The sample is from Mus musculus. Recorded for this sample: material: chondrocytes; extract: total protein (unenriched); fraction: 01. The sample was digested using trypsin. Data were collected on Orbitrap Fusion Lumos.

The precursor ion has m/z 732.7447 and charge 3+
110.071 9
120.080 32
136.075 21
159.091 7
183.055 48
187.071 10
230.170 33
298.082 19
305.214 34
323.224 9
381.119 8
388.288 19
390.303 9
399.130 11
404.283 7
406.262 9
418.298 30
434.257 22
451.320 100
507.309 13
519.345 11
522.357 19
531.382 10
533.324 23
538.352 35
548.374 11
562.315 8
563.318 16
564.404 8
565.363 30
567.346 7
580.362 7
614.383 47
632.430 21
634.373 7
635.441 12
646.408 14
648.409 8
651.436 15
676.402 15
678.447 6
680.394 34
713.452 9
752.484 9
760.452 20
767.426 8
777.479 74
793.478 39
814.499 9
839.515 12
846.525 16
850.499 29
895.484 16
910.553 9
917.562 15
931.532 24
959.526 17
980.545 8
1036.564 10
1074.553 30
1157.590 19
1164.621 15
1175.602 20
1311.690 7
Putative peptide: [TMTpro]-LDFLGEGQFATVYK[TMTpro] - 99%
PTMs: a TMTpro tag on the N-terminus and a TMTpro tag on K14
Elemental formula: C91[13C]14H160N18[15N]4O28
Theoretical neutral mass: 2195.2124 Da
Precursor error: -0.0 ppm
Matched intensity: 36%
Cleavages seen: 12 of 13
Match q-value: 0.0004
Order not shown by the fragments: E6-G7
Fragment matches:
110.071 9 unknown
120.080 32 Imm-F
136.075 21 Imm-Y
159.091 7 unknown
183.055 48 unknown
187.071 10 unknown
230.170 33 unknown
298.082 19 unknown
305.214 34 cleaved tag
323.224 9 unknown
381.119 8 unknown
388.288 19 unknown
390.303 9 a1
399.130 11 unknown
404.283 7 unknown
406.262 9 unknown
418.298 30 b1
434.257 22 unknown
451.320 100 y1
507.309 13 unknown
519.345 11 unknown
522.357 19 unknown
531.382 10 unknown
533.324 23 b2
538.352 35 unknown
548.374 11 unknown
562.315 8 unknown
563.318 16 unknown
564.404 8 unknown
565.363 30 unknown
567.346 7 unknown
580.362 7 unknown
614.383 47 y2
632.430 21 unknown
634.373 7 unknown
635.441 12 unknown
646.408 14 unknown
648.409 8 unknown
651.436 15 unknown
676.402 15 unknown
678.447 6 unknown
680.394 34 b3
713.452 9 y3
752.484 9 unknown
760.452 20 unknown
767.426 8 unknown
777.479 74 unknown
793.478 39 b4
814.499 9 y4
839.515 12 unknown
846.525 16 unknown
850.499 29 b5
895.484 16 unknown
910.553 9 unknown
917.562 15 unknown
931.532 24 unknown
959.526 17 unknown
980.545 8 unknown
1036.564 10 b7
1074.553 30 unknown
1157.590 19 unknown
1164.621 15 b8
1175.602 20 unknown
1311.690 7 b9